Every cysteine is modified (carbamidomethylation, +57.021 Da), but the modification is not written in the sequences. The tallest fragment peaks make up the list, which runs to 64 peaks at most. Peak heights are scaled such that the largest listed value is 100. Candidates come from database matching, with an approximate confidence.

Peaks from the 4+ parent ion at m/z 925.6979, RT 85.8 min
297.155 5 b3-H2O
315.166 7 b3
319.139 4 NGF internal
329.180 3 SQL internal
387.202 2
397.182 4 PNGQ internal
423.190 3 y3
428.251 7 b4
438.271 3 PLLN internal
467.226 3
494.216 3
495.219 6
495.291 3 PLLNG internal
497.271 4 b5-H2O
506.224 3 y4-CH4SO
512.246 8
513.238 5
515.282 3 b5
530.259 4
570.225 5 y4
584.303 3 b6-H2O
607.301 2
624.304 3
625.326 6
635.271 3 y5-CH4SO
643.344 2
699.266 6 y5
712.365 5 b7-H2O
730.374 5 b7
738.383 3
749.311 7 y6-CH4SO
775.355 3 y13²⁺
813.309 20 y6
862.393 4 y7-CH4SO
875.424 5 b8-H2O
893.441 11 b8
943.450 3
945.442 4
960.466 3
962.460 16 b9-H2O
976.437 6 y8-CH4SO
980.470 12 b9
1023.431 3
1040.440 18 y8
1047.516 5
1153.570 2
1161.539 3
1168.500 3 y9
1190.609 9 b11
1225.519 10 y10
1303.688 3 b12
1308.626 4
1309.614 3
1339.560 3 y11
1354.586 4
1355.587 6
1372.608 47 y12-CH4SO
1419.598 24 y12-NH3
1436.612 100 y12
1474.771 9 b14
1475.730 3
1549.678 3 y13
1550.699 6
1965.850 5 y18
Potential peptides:
* VSQLSSQYSPLLNGFLGSNGTLPNGQNLNEM(+15.99)M(+15.99)EK: 99%
Chemical formula: C157H251N43O56S2
Calculated monoisotopic mass: 3698.7556 Da
Precursor error: +1.9 ppm
Share of listed intensity explained: 81%
Cleavages seen: 20 of 33
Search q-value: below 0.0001
Protein match: ArsA/GET3 Anion-transporting ATPase-like domain-containing protein (SMACR_06616, A0A8S8ZQ68)
Residues: 181-214
Organism: Sordaria macrospora
Precursor neutral mass: 3698.762 Da
Residues the ladder does not order: V1-Q3, S6-Q7, P10-L11, N13-G14, F15-L16, G17-T21, N27-L28, M32-K34

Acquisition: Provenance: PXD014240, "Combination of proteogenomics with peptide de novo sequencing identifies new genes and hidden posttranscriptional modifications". Sample species: Sordaria macrospora. Recorded for this sample: strain: R19027 (wild type); genotype: wild type; genome: PRJNA391581; material: mycelium; time: 7 days; medium: BMM liquid medium; method: trypsin digestion, pH 8. Digestion protease: trypsin.